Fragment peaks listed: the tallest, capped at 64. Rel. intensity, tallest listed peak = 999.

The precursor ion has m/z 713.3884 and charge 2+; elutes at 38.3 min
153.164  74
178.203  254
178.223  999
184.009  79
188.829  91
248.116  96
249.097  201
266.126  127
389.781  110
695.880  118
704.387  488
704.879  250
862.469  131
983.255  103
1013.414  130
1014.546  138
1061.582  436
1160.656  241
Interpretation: QHVSIIEK[+114.0429]ETK
Confidence: 0.45
Other possibilities: QHVSIIEKETK[+114.0429] 0.10; anything else 0.45
Precursor neutral mass: 1424.762 Da
Ion assignments for the leading candidate: 248.12 b2-H2O; 249.10 b2-NH3; 266.13 b2; 704.39 p-H2O++; 704.88 p-NH3++; 1061.58 y8; 1160.66 y9

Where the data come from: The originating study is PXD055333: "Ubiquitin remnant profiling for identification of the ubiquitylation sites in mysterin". Sample: Homo sapiens. Sample details: strain: HEK293T; material: cells; genotype: mysterin RZ finger mutant (H4509A) overexpression; extract: K-ε-GG ubiquitin remnant peptide enrichment. Protease: trypsin. The spectra come from Orbitrap Fusion Lumos, and fragmentation was by HCD.